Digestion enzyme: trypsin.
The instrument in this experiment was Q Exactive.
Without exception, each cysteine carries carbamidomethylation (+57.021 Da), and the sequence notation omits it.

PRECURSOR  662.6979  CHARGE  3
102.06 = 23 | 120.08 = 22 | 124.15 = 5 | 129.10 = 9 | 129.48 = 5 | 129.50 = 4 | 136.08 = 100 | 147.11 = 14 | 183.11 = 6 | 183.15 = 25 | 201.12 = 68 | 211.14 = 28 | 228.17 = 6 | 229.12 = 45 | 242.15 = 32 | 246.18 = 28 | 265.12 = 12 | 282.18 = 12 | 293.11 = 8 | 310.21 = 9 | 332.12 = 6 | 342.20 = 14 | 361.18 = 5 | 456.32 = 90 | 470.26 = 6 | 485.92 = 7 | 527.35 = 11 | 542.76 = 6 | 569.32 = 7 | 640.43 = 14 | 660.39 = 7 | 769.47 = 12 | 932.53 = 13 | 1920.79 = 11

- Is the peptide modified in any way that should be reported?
  No reportable modification.

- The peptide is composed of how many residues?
  Number of residues: 18.

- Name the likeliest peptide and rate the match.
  {"DIIQVGDLAEYELAPLVK": "99%"}

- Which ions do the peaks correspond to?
  147.11 is y1; 246.18 is y2; 456.32 is y4; 527.35 is y5; 640.43 is y6; 769.47 is y7; 229.12 is b2; 342.20 is b3; 470.26 is b4; 129.10 is y1-H2O; 201.12 is a2; 183.15 is int(PL-CO); 211.14 is int(PL); 242.15 is int(IQ); 265.12 is int(EY-CO); 282.18 is int(LAP); 293.11 is int(EY); 310.21 is int(PLV); 102.06 is imm E; 136.08 is imm Y

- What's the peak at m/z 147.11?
  The ion y1 gives the peak at m/z 147.11; it corresponds to the last residue (K), charge 1+.